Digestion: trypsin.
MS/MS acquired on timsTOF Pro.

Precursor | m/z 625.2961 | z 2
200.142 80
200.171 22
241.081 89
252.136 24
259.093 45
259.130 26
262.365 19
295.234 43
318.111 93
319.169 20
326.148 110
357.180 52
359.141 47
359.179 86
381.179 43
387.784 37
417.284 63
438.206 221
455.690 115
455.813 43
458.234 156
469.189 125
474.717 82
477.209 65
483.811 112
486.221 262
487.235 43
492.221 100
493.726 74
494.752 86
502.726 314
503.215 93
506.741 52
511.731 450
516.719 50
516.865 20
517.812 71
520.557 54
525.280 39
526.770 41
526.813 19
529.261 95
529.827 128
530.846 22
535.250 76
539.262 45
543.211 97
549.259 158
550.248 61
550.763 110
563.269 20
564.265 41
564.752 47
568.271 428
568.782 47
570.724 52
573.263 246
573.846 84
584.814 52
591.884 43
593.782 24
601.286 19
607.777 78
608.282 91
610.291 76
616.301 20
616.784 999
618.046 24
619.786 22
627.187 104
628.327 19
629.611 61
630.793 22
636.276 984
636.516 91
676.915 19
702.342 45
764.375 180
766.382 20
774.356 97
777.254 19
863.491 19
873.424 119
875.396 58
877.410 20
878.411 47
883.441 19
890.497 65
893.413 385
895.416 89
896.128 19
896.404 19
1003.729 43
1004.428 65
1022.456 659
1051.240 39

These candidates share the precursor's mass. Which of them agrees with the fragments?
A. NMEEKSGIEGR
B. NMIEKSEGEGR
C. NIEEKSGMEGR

Candidate C. Ion matches (b and y): 1 for A, 3 for B and 9 for C.

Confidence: 0.99
Peaks accounted for: 616.784 = prec-NH3^2+; 636.276 = y6; 1022.456 = y9; 511.731 = y9^2+; 568.271 = y10^2+; 893.413 = y8; 502.726 = y9-H2O^2+; 486.221 = b4; 438.206 = y8-H2O^2+; 764.375 = y7; 469.189 = b4-NH3; 492.221 = y4; 318.111 = GME internal; 503.215 = y9-NH3^2+; 241.081 = EE-H2O internal; 200.142 = a2; 1004.428 = y9-H2O; 875.396 = y8-H2O; 357.180 = b3; 259.093 = EE internal; 616.301 = prec-H2O^2+